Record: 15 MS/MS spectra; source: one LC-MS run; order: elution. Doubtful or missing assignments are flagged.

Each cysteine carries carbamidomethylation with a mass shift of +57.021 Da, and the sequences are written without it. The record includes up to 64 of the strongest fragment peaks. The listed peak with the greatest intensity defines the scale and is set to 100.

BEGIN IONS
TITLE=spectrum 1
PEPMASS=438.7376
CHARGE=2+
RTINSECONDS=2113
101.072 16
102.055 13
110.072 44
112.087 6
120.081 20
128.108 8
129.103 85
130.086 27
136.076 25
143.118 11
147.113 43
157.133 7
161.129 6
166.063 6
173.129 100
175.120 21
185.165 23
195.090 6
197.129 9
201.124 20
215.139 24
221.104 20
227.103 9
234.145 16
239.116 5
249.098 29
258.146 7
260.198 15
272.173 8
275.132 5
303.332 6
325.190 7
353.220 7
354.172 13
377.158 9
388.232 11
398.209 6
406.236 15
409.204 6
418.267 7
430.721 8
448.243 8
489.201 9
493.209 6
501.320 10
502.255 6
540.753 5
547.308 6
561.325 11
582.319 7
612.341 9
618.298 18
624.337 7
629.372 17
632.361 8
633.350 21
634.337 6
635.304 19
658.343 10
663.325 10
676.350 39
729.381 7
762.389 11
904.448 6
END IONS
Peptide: TVEEASLK
Posterior probability: 90%
Alternative assignments: none
Molecular formula: C37H65N9O15 | Taxon: Candida albicans
Explained peaks:
102.055  imm E
129.103  y(1)-H2O+
130.086  y(1)-NH3+
147.113  y(1)+
173.129  a(2)+
201.124  b(2)+
260.198  y(2)+
418.267  y(4)+
547.308  y(5)+
658.343  y(6)-H2O+
676.350  y(6)+

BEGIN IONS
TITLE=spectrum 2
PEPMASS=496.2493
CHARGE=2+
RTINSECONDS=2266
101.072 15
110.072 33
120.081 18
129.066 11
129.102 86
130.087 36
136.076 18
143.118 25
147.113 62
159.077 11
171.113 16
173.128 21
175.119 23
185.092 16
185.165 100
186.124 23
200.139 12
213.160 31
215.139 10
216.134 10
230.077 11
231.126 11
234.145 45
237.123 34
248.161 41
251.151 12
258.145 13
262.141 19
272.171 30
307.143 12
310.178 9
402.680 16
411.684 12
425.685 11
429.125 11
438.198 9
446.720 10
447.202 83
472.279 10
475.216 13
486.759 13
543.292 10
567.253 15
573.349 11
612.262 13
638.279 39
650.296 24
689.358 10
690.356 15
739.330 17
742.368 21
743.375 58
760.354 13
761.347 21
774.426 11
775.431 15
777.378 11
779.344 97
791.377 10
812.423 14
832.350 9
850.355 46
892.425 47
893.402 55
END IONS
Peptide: VLEDDSVSK
Posterior probability: 99%
Alternative assignments: none
Molecular formula: C41H70N10O18
Explained peaks:
129.102  y(1)-H2O+
130.087  y(1)-NH3+
147.113  y(1)+
185.165  a(2)+
213.160  b(2)+
216.134  y(2)-H2O+
234.145  y(2)+
438.198  y(8)-NH3++
446.720  y(8)++
650.296  y(6)+
779.344  y(7)+
892.425  y(8)+

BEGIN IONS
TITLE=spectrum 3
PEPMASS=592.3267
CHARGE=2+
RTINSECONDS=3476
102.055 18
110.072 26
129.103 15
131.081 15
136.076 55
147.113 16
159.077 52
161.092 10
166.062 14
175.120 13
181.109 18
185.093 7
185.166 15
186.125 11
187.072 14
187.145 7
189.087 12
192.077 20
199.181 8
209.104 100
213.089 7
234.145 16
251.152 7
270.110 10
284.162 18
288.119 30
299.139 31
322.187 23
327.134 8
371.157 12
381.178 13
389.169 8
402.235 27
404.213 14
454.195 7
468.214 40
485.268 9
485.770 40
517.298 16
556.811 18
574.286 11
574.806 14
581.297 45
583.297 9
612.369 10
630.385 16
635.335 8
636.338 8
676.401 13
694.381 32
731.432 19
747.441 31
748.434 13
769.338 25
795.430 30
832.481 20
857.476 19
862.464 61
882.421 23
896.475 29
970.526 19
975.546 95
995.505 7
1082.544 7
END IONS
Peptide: unidentified

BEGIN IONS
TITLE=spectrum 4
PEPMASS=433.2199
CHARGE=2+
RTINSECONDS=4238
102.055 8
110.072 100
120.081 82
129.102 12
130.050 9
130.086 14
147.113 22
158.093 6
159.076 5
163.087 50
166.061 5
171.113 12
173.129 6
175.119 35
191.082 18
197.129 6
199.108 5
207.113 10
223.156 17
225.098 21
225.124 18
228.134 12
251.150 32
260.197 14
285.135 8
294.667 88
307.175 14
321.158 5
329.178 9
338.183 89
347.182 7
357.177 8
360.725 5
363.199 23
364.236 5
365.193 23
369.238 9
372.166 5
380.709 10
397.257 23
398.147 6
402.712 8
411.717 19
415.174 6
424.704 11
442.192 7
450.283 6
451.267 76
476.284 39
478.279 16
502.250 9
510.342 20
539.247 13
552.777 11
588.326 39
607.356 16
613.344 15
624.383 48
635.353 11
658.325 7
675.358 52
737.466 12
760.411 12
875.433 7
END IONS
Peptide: no confident match

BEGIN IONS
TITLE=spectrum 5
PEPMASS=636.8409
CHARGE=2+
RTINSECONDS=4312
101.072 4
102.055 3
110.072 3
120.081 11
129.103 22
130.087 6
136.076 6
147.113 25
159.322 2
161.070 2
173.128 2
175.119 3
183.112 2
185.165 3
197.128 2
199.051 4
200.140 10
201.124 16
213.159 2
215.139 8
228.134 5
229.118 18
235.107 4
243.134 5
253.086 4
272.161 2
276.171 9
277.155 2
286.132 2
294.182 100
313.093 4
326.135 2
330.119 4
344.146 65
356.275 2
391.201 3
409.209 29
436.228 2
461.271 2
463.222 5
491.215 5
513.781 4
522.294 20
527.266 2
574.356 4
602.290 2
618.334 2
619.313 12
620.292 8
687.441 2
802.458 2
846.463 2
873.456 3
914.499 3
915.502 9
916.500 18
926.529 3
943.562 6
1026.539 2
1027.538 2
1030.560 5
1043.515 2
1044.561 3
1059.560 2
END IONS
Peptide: LENNDILNTVK
Posterior probability: 90%
Alternative assignments: none
Molecular formula: C54H93N15O20
Explained peaks:
102.055  imm E
129.103  y(1)-H2O+
130.087  y(1)-NH3+
147.113  y(1)+
215.139  a(2)+
243.134  b(2)+
461.271  y(4)+
574.356  y(5)+
687.441  y(6)+
1030.560  y(9)+

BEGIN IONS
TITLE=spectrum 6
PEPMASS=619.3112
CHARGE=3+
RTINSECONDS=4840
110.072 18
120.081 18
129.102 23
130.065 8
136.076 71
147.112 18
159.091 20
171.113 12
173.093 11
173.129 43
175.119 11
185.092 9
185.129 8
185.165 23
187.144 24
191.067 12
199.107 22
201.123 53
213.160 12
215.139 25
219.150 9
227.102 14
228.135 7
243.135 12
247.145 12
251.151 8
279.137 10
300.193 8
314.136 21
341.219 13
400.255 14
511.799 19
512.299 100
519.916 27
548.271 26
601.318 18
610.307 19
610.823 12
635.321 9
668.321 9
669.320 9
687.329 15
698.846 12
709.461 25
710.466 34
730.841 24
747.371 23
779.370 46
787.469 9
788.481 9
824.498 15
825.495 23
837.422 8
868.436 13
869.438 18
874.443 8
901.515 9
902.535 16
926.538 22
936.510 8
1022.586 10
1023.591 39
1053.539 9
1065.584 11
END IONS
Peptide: no peptide assigned

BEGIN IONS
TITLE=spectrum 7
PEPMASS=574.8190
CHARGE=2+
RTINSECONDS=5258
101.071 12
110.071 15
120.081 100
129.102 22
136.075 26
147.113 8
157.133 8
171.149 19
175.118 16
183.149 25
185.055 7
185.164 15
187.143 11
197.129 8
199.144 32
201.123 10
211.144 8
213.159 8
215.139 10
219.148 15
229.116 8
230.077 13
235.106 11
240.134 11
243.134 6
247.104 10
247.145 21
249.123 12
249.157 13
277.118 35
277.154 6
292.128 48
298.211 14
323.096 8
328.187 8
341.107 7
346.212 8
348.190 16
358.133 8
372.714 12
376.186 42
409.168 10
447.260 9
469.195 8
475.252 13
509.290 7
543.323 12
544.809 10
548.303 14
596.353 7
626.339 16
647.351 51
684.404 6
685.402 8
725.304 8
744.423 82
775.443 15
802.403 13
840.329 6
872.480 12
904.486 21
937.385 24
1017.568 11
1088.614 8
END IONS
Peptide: SGFIPVSIGGSK
Posterior probability: 75%
Alternative assignments: none
Explained peaks:
120.081  imm F
129.102  y(1)-H2O+
147.113  y(1)+
292.128  b(3)+
348.190  y(4)+
372.714  y(8)++
548.303  y(6)+
744.423  y(8)+

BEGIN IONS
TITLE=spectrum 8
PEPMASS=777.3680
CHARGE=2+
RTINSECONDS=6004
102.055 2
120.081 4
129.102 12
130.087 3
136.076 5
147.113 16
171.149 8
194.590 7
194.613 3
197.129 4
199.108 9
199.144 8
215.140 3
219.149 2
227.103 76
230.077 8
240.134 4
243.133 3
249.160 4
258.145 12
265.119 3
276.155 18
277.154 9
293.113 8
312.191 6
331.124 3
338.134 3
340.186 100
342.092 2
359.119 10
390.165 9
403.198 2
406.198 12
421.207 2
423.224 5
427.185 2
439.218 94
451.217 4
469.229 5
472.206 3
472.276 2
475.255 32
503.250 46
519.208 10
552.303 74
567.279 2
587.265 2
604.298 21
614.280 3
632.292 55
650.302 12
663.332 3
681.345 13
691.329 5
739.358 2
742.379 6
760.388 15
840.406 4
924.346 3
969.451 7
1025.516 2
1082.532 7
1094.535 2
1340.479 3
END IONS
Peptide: DNELLETTASFADK
Posterior probability: 90%
Alternative assignments: none
Molecular formula: C66H104N16O27
Explained peaks:
102.055  imm E
120.081  imm F
129.102  y(1)-H2O+
130.087  y(1)-NH3+
147.113  y(1)+
230.077  b(2)+
331.124  a(3)+
342.092  b(3)-NH3+
359.119  b(3)+
472.206  b(4)+
567.279  y(5)+
739.358  y(7)+
840.406  y(8)+
969.451  y(9)+
1082.532  y(10)+

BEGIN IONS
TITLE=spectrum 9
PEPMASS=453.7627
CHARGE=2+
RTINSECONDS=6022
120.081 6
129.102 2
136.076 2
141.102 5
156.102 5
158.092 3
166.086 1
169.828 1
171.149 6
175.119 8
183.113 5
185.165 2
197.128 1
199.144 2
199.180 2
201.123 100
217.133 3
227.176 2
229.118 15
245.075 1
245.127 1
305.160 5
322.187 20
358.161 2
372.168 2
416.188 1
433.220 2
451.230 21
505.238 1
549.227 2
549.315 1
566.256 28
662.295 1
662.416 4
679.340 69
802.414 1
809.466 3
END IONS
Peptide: no reliable match

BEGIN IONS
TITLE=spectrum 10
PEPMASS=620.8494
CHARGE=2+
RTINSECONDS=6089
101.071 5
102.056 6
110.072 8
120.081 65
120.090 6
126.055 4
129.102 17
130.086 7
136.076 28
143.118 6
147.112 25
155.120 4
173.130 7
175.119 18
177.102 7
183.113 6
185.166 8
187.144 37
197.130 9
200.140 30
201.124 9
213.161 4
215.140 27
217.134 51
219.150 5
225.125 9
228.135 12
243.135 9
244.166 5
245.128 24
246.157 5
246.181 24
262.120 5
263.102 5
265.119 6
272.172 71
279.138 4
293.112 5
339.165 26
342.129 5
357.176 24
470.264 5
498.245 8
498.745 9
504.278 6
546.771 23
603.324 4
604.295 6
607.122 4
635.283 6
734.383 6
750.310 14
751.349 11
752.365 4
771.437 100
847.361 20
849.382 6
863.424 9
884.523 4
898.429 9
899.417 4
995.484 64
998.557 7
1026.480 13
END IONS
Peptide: ELNIPGITIDR
Posterior probability: 80%
Alternative assignments: none
Explained peaks:
102.056  a(1)+
175.119  y(1)+
215.140  a(2)+
225.125  b(2)-H2O+
243.135  b(2)+
339.165  b(3)-H2O+
357.176  b(3)+
470.264  b(4)+
504.278  y(4)+
771.437  y(7)+
884.523  y(8)+
998.557  y(9)+

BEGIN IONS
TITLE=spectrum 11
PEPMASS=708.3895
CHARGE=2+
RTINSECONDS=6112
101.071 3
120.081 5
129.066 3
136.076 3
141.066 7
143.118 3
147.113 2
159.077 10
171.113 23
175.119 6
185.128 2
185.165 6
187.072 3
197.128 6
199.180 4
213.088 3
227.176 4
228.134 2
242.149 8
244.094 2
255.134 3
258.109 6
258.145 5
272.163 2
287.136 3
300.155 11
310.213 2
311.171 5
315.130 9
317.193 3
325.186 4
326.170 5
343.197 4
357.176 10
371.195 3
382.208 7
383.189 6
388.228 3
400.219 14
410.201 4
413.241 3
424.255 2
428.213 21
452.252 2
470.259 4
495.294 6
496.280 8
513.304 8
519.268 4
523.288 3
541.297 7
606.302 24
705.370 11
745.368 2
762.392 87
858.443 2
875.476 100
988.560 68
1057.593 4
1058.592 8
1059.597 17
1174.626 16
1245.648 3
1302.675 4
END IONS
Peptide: GEALVALGQPPHAR
Posterior probability: 85%
Alternative assignments: none
Molecular formula: C62H102N20O18 | Taxon: Homo sapiens
Explained peaks:
101.071  imm Q
159.077  a(2)+
175.119  y(1)+
187.072  b(2)+
242.149  internal ALG
258.109  b(3)+
343.197  a(4)+
371.195  b(4)+
413.241  internal EALV
452.252  b(5)-H2O+
470.259  b(5)+
513.304  a(6)+
523.288  b(6)-H2O+
541.297  b(6)+
705.370  y(6)+
745.368  y(7)-NH3+
762.392  y(7)+
858.443  y(8)-NH3+
875.476  y(8)+

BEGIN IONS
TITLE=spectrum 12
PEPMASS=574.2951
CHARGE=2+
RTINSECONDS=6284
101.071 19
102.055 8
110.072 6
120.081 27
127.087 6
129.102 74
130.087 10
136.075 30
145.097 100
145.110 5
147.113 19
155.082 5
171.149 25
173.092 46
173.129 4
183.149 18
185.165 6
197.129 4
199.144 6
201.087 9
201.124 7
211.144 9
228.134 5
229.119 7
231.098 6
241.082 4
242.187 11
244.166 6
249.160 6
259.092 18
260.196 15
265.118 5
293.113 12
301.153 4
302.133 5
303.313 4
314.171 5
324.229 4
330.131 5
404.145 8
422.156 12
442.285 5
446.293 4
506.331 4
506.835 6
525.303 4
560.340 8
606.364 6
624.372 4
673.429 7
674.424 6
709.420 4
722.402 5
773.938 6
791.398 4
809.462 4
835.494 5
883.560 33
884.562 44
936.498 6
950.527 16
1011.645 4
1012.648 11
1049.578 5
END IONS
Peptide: no reliable match

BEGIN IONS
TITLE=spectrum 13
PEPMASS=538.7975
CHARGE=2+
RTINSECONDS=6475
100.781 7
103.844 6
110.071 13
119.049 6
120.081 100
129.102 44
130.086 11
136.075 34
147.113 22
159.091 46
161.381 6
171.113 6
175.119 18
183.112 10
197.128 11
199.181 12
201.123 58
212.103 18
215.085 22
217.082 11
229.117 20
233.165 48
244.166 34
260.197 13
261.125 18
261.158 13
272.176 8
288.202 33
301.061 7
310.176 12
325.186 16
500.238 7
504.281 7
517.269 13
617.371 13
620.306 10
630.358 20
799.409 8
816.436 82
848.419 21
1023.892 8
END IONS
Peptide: none found

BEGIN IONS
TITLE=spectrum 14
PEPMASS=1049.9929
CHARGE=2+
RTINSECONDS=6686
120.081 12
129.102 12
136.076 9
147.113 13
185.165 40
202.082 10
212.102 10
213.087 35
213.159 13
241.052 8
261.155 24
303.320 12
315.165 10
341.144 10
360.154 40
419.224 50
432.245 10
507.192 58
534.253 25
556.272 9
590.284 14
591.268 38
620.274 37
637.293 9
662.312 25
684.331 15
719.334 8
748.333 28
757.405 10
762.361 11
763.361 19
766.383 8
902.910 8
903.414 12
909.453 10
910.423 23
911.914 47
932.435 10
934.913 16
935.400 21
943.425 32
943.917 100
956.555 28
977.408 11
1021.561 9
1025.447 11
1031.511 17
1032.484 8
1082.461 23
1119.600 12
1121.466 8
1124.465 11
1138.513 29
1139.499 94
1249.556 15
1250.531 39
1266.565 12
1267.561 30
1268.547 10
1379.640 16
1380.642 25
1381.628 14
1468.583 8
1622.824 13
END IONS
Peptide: unidentified

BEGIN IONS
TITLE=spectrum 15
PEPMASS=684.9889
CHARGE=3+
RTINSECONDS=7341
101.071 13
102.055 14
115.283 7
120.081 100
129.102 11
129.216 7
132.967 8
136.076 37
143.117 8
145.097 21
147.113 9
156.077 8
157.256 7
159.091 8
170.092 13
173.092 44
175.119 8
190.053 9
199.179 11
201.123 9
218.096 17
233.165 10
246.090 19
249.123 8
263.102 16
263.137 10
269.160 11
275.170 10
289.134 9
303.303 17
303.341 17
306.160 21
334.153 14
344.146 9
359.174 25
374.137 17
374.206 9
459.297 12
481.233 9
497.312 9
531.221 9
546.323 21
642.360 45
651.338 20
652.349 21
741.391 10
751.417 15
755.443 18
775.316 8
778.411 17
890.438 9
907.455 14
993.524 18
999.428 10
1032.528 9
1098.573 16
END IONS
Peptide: FGYTCEQLFETMSALQK
Posterior probability: 90%
Alternative assignments: none
Molecular formula: C91H137N21O29S2
Explained peaks:
101.071  imm Q
102.055  imm E
120.081  imm F
129.102  y(1)-H2O+
136.076  imm Y
147.113  y(1)+
275.170  y(2)+
459.297  y(4)+
531.221  internal CEQL
546.323  y(5)+
778.411  y(7)+
890.438  y(8)-NH3+
907.455  y(8)+
999.428  b(8)+

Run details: Proteolysis was carried out with trypsin. Fragmentation method: HCD.